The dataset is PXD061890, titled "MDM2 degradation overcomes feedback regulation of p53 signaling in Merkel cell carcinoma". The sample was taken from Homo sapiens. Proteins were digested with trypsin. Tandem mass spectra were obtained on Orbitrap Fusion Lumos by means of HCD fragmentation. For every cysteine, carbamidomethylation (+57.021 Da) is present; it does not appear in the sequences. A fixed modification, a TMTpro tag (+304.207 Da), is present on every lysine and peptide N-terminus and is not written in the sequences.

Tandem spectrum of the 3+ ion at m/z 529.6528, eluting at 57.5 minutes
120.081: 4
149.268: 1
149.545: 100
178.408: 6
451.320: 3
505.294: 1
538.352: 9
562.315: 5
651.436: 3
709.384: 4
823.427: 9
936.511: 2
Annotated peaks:
  120.081 immonium F
  451.320 y1
  505.294 b2
  538.352 y2
  562.315 b3
  651.436 y3
  709.384 b4
  823.427 b5
  936.511 b6
Rank 1: AEGFNLLSK
Certainty: 99%
Elemental formula: C60[13C]14H121N13[15N]4O20
Theoretical neutral mass: 1585.9325 Da
Precursor mass error: +2.6 ppm
Matched intensity: 27%
Backbone bonds with an ion: 7 of 8
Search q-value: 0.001
Stretches of unproven order: A1-E2